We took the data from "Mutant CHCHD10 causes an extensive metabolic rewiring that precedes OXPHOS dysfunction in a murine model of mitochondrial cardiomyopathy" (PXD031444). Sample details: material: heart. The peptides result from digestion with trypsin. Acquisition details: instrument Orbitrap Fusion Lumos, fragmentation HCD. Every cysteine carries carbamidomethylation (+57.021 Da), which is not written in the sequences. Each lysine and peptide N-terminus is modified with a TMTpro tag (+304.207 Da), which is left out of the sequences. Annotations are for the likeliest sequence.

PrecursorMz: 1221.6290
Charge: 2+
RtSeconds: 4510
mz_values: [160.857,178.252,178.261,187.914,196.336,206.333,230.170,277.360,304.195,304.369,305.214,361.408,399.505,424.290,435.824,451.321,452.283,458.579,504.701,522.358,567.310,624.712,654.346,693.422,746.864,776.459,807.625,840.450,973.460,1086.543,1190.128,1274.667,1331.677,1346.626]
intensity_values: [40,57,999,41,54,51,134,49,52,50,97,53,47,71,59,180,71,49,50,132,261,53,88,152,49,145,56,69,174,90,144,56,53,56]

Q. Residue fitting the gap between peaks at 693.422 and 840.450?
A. It works out to 147.028, which fits methionine (M) with oxidation (residue mass 147.035).

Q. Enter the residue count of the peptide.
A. 18 amino acid residues.

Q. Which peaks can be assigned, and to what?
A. {"y1": 451.321, "y2": 522.358, "y4": 693.422, "y5": 840.450, "b1": 452.283, "b2": 567.310, "b3": 654.346, "b6": 973.460, "b7": 1086.543, "y5-CH4SO": 776.459, "a1": 424.290, "intact tag": 305.214}

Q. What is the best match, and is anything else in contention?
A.
1. FDSFGDLSSASAIM(ox)GNAK - 99%

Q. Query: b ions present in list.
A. b1, b2, b3, b6 and b7.